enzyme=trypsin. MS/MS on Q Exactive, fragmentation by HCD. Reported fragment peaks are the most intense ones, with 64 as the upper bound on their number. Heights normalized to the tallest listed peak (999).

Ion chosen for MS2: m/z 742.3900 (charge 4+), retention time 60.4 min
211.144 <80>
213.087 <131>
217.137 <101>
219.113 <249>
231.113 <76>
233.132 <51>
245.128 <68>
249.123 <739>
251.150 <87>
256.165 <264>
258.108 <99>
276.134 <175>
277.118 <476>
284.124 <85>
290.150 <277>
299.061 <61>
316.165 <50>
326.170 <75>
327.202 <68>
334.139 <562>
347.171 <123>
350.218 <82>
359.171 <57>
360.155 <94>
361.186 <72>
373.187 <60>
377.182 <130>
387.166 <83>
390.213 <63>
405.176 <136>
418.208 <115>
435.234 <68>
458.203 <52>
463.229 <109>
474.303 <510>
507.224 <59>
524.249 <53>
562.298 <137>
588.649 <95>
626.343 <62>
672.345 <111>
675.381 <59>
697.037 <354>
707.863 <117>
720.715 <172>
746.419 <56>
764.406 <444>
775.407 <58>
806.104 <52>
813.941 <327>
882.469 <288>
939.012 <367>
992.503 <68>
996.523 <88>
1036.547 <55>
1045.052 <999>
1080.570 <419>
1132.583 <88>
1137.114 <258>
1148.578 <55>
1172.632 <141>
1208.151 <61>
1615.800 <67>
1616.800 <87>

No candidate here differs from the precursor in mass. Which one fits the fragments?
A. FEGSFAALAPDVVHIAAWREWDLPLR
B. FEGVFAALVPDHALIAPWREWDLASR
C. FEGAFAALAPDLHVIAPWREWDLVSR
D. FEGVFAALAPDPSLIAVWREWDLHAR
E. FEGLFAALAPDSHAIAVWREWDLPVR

FEGAFAALAPDLHVIAPWREWDLVSR, candidate C. For the b and y ions, the match counts are 2 for A, 2 for B, 21 for C, 2 for D and 3 for E.

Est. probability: 0.99
Explained peaks:
internal-PD: 213.087
internal-AF: 219.113
a2: 249.123
internal-LH: 251.150
internal-AAL: 256.165
internal-EGA: 258.108
internal-GAF: 276.134
b2: 277.118
internal-APD: 284.124
internal-AFA: 290.150
internal-PDL: 326.170
internal-AALA: 327.202
b3: 334.139
internal-GAFA: 347.171
internal-LHV: 350.218
internal-AFAA: 361.186
a4: 377.182
b4-H2O: 387.166
b4: 405.176
internal-PDLH: 463.229
y4: 474.303
internal-PDLHV: 562.298
y14 3+: 588.649
y15 3+: 626.343
y10 2+: 672.345
internal-PDLHVI: 675.381
y17 3+: 697.037
y11 2+: 707.863
y18 3+: 720.715
y12 2+: 764.406
y6: 775.407
y13 2+: 813.941
y14 2+: 882.469
y15 2+: 939.012
y16 2+: 996.523
y17-NH3 2+: 1036.547
y17 2+: 1045.052
y18 2+: 1080.570
y19 2+: 1137.114
y20 2+: 1172.632
y21 2+: 1208.151